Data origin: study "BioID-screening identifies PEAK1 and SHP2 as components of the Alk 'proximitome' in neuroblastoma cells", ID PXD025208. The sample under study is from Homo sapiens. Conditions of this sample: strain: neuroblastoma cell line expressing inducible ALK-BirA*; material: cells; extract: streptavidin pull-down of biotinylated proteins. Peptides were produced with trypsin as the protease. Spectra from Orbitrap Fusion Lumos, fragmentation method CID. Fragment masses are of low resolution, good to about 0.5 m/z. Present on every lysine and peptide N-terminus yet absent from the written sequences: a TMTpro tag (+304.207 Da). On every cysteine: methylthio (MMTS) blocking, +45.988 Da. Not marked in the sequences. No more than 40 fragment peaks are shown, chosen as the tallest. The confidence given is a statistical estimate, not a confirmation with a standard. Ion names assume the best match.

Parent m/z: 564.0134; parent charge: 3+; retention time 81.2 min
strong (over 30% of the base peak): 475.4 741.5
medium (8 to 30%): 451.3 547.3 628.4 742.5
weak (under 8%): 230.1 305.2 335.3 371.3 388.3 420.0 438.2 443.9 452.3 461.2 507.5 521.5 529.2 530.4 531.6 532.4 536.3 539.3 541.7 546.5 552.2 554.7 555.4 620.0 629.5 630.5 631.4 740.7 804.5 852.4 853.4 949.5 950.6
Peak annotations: 852.4 y8; 949.5 y9; 475.4 y9²⁺; 531.6 y10²⁺; 628.4 b3; 741.5 b4; 371.3 b4²⁺; 629.5 b3+i; 742.5 b4+i; 853.4 y8+i; 950.6 y9+i
Possible identities:
1. LPLLPPESPGPLR (90%)
Monoisotopic mass: 1689.0150 Da; Mass error: +2.0 ppm; Explained intensity: 71%; Backbone bonds with an ion: 3 of 12; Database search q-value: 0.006; Protein match: Protein scribble homolog (SCRIB, Q14160); Position in protein: 846-858; Precursor neutral mass: 1689.018 Da; Order not shown by the fragments: L1-L3, P6-R13